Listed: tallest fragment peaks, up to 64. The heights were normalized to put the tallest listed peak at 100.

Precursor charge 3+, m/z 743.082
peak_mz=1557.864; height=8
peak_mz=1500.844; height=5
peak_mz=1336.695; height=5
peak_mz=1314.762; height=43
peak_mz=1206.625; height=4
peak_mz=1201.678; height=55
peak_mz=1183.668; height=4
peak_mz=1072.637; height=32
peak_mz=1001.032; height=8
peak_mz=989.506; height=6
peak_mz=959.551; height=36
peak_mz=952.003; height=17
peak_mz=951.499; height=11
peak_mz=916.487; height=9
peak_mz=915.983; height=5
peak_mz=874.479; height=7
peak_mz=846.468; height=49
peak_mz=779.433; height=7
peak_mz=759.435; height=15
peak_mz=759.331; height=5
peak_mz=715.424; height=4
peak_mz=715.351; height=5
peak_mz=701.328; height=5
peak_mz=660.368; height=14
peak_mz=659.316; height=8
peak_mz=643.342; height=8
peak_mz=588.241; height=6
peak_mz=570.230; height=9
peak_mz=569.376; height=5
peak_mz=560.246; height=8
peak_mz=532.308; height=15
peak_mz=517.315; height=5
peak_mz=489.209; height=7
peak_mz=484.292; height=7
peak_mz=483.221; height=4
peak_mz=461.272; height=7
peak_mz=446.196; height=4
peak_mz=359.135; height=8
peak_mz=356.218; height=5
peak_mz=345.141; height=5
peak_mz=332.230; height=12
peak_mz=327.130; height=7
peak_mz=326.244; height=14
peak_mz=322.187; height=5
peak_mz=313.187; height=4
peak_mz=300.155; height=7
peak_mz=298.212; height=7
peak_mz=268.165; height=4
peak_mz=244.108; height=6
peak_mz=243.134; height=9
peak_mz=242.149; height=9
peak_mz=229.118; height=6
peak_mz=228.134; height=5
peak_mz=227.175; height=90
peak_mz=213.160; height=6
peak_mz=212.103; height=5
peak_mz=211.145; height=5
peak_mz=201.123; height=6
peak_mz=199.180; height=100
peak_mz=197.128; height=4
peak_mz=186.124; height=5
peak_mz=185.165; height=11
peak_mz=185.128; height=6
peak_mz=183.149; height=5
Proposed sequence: LLVAGTDGWIELLSVQAEGKK, firm
Theoretical neutral mass: 2226.2260 Da | Cleavages seen: 15 of 20 | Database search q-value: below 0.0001 | Protein: Methionyl-tRNA formyltransferase (fmt, Q8KCG8) | Protein's organism: Chlorobaculum tepidum | Residues whose order the peaks leave open: G5-D7, G19-K21
Matched peaks: 185.165: internal LV-CO | 186.124: internal GK | 199.180: a2 | 201.123: internal LS | 213.160: internal LV | 227.175: b2 | 228.134: internal VQ | 243.134: internal IE | 244.108: internal GW | 326.244: b3 | 332.230: y3 | 345.141: internal AGTD | 356.218: internal IEL | 359.135: internal DGW | 461.272: y4 | 532.308: y5 | 643.342: y6-NH3 | 660.368: y6 | 759.435: y7 | 779.433: y14++ | 846.468: y8 | 915.983: y17++ | 916.487: y17++ iso1 | 951.499: y18++ | 952.003: y18++ iso1 | 959.551: y9 | 1001.032: y19++ | 1072.637: y10 | 1183.668: y11-H2O | 1201.678: y11 | 1314.762: y12 | 1500.844: y13 | 1557.864: y14

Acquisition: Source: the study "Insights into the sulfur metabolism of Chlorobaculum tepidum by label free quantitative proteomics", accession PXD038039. The biological source of the sample is Chlorobaculum tepidum TLS. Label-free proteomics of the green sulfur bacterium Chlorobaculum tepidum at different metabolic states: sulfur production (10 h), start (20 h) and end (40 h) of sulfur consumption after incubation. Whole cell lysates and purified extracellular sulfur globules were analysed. Sample details: material: whole cell lysate; time: 20 hours post incubation. Peptides were produced with trypsin as the protease. Precursor fragmentation: HCD.